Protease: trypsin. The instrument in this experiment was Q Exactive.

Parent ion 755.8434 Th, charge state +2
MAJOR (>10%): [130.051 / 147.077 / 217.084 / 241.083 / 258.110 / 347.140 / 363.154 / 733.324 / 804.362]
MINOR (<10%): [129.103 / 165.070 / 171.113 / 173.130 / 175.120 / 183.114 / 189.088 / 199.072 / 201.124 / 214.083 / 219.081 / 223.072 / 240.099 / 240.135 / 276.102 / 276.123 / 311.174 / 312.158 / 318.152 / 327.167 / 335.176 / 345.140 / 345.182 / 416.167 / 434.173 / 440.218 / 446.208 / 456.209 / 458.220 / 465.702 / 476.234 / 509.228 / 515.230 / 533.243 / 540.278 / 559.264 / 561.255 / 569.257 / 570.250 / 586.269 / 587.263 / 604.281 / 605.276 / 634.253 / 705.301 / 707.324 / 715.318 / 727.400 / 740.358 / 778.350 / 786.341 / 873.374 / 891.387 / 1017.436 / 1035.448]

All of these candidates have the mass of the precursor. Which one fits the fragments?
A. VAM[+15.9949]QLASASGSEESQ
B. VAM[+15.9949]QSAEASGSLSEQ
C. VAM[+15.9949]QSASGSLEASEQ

It is B, VAM[+15.9949]QSAEASGSLSEQ.

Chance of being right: 99%
Peak labels:
147.077: y1
130.051: y1-NH3
258.110: y2-H2O
363.154: y3
733.324: b7
804.362: b8
217.084: SE internal
347.140: AM[+15.9949]Q internal
345.140: y3-H2O
1017.436: b11-H2O
318.152: b3
604.281: b6
276.102: M[+15.9949]Q internal
533.243: b5
446.208: b4
276.123: y2
199.072: SE-H2O internal
476.234: y4
189.088: SE-CO internal
586.269: b6-H2O
707.324: y7
715.318: b7-H2O
201.124: SL internal
219.081: AM[+15.9949] internal
891.387: b9
786.341: b8-H2O
873.374: b9-H2O
183.114: SL-H2O internal
740.358: b8-CH4SO
778.350: y8
434.173: AM[+15.9949]QS internal
458.220: y4-H2O
171.113: b2
515.230: b5-H2O
1035.448: b11
345.182: SGSL internal
587.263: b6-NH3
540.278: b6-CH4SO
173.130: SL-CO internal